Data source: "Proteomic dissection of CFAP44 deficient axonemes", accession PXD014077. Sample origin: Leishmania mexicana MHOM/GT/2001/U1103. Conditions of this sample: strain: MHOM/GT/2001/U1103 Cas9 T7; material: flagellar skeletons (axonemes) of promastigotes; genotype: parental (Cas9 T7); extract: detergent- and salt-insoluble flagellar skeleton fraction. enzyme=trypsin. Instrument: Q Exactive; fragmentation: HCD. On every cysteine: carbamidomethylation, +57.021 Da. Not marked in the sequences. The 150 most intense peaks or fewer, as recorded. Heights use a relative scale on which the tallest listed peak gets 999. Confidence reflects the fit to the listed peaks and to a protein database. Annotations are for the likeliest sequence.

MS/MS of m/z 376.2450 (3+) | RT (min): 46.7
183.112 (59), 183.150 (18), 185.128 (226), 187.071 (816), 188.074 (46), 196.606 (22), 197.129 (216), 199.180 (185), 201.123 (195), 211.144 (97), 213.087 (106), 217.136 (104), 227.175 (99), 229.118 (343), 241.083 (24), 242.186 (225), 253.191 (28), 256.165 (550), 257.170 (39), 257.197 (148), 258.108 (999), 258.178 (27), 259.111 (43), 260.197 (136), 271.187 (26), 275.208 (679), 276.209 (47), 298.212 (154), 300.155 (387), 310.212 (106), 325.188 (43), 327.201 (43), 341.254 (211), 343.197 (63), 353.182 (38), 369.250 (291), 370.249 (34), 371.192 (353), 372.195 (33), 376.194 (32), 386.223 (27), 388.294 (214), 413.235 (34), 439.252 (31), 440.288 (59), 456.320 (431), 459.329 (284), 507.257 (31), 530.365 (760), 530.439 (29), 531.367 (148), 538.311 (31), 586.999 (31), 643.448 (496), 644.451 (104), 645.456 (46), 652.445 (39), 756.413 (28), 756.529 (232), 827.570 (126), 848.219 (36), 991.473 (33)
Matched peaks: 275.208 y2, 388.294 y3, 459.329 y4, 530.365 y5, 643.448 y6, 756.529 y7, 827.570 y8, 229.118 b2, 300.155 b3, 371.192 b4, 257.197 y2-H2O, 258.178 y2-NH3, 353.182 b4-H2O, 201.123 a2, 343.197 a4, 185.128 internal AL, 187.071 internal DA, 199.180 internal LI-CO, 227.175 internal LI, 242.186 internal IK, 256.165 internal AAL, 258.108 internal DAA, 298.212 internal ALI, 369.250 internal AALI, 188.074 internal DA isotope, 257.170 internal AAL isotope, 259.111 internal DAA isotope, 276.209 y2 isotope, 370.249 internal AALI isotope, 372.195 b4 isotope, 531.367 y5 isotope, 644.451 y6 isotope, 645.456 y6 2nd isotope
Putative IDs:
1. IDAALIAAIKK | near certain
Calculated mass: 1125.7121 Da; Matched intensity: 80%